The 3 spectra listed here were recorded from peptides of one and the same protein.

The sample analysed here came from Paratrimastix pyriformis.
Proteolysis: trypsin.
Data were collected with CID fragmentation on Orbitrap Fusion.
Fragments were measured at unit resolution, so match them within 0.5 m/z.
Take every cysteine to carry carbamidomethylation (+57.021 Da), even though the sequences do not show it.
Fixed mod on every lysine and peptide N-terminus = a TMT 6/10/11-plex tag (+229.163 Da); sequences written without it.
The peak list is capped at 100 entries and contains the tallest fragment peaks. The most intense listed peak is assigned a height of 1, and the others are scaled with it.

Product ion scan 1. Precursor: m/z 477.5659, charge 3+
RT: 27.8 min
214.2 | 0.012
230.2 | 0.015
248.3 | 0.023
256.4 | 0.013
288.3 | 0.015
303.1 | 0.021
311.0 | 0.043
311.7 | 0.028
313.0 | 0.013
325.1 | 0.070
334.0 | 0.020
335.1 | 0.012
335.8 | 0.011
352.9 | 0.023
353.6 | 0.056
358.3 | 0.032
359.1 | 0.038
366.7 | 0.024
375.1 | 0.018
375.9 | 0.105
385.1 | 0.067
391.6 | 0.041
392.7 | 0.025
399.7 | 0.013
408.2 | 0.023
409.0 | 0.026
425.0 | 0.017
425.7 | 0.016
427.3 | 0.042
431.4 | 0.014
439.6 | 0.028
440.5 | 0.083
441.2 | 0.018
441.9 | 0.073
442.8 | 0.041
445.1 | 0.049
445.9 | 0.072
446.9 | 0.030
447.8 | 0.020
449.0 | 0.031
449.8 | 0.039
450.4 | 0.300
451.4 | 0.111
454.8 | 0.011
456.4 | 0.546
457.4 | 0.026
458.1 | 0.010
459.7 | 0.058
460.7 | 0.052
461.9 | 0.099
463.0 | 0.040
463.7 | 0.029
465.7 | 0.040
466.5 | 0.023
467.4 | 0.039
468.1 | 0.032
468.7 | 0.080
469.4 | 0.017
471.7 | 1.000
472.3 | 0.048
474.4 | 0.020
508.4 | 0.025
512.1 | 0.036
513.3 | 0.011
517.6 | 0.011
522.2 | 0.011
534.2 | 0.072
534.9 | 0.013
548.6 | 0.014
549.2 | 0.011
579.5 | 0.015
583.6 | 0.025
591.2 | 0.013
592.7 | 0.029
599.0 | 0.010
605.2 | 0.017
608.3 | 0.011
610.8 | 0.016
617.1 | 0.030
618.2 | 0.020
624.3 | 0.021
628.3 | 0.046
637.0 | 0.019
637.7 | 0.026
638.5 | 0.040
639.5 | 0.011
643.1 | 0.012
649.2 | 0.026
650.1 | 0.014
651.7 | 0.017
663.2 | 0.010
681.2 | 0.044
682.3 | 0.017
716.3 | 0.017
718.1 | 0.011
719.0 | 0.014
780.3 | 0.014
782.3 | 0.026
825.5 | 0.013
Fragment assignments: y4 (534.2), y5 (681.2), y6 (782.3), b3 (512.1), b4 (649.2), b5²⁺ (375.9), b6-H2O²⁺ (440.5), prec-H2O³⁺ (471.7), b3 13C (513.3), b4 13C (650.1), y5 13C (682.3)
Plausible peptides:
- QPGHTM(ox)AQCR [very strong]

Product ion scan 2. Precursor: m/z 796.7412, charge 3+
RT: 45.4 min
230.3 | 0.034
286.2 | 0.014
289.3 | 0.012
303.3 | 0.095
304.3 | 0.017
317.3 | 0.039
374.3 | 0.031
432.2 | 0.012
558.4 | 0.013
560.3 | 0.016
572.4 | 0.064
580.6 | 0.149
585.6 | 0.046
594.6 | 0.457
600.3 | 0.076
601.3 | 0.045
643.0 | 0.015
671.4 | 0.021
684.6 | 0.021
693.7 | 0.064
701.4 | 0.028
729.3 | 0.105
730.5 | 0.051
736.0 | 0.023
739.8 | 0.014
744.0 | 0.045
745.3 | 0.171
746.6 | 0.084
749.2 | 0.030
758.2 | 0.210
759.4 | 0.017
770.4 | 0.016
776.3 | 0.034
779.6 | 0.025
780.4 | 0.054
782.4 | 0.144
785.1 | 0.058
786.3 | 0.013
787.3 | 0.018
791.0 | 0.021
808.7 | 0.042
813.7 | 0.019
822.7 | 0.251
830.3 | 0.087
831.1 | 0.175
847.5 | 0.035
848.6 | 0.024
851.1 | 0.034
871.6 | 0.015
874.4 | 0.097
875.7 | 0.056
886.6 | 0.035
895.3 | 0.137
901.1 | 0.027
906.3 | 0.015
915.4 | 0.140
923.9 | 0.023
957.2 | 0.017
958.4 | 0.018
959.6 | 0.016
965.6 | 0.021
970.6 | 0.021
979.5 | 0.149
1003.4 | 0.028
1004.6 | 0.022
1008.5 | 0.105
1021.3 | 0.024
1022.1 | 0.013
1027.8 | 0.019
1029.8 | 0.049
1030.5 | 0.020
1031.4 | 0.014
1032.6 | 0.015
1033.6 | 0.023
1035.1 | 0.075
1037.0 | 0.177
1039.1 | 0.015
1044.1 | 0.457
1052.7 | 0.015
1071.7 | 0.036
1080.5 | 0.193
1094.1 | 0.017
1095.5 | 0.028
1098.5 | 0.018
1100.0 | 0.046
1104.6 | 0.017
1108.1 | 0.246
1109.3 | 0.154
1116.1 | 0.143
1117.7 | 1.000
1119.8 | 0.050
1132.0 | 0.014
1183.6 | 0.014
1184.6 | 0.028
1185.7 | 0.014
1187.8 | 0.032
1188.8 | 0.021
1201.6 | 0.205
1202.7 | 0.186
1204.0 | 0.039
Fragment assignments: y2 (303.3), y6 (745.3), y7 (874.4), y8 (1003.4), y10 (1201.6), y13²⁺ (895.3), y15²⁺ (1008.5), y16²⁺ (1037.0), b1 (317.3), b2 (374.3), b4 (600.3), b5 (729.3), b7 (1187.8), b7²⁺ (594.6), b10²⁺ (758.2), b11²⁺ (822.7), b12²⁺ (851.1), b13²⁺ (915.4), b14²⁺ (979.5), b6 or y12²⁺ (830.3), y8 13C (1004.6), b7 13C (1188.8), y10 13C (1202.7)
Plausible peptides:
- SGPEETKPTEEGQQEQR [very strong]

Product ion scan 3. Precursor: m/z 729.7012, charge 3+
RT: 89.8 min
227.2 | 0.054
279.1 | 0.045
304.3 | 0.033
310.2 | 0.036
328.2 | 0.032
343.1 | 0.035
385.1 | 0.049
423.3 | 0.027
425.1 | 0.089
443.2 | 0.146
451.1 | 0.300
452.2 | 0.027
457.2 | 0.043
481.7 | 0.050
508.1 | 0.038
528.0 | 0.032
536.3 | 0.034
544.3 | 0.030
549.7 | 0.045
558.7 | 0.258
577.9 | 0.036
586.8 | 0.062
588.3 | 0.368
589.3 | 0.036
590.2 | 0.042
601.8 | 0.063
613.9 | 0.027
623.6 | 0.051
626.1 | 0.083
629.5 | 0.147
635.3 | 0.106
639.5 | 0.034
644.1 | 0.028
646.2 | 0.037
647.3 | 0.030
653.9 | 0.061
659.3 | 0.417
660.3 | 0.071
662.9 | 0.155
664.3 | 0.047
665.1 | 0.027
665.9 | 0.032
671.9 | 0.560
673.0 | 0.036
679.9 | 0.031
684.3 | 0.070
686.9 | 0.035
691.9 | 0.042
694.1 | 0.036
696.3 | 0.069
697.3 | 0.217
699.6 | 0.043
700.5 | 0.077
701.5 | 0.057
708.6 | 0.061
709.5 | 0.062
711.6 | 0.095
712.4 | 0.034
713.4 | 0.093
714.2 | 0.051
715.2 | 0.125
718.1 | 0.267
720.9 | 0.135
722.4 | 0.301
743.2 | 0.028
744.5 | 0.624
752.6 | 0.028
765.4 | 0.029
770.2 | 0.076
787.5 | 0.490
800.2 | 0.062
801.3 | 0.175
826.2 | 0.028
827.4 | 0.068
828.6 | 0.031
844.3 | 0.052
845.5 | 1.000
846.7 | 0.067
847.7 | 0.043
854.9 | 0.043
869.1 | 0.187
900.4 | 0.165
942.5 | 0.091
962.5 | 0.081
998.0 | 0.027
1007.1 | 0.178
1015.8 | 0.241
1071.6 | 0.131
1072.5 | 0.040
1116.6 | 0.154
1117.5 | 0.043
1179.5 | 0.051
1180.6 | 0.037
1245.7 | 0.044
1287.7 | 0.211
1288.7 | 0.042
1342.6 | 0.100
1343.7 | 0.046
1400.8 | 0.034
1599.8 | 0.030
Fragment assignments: y2 (304.3), y3 (451.1), y4 (588.3), y5 (659.3), y6 (787.5), y7 (900.4), y8 (1015.8), y9 (1116.6), y9²⁺ (558.7), y10 (1245.7), y11 (1342.6), y11²⁺ (671.9), y12²⁺ (722.4), b1 (343.1), b2 (457.2), b4 (629.5), b5 (744.5), b6 (845.5), b8 (1071.6), b8²⁺ (536.3), b9²⁺ (586.8), b10 (1287.7), b11 (1400.8), b13 (1599.8), b14²⁺ (869.1), b16²⁺ (1007.1), y11-H2O²⁺ (662.9), y12-H2O²⁺ (713.4), b10-H2O²⁺ (635.3), b7 or b15²⁺ (942.5), y3 13C (452.2), y4 13C (589.3), y5 13C (660.3), b8 13C (1072.5), y9 13C (1117.5), b10 13C (1288.7), y11 13C (1343.7)
Plausible peptides:
- LNTADTPETDIQAHFER [very strong]

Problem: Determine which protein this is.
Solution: protein-tyrosine-phosphatase (PAPYR_2310, A0ABQ8UQ43).

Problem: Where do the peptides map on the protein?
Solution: LNTADTPETDIQAHFER (50-66), SGPEETKPTEEGQQEQR (243-259), QPGHTMAQCR (376-385).

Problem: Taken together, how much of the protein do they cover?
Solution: 9% of the protein: 44 of 515 residues.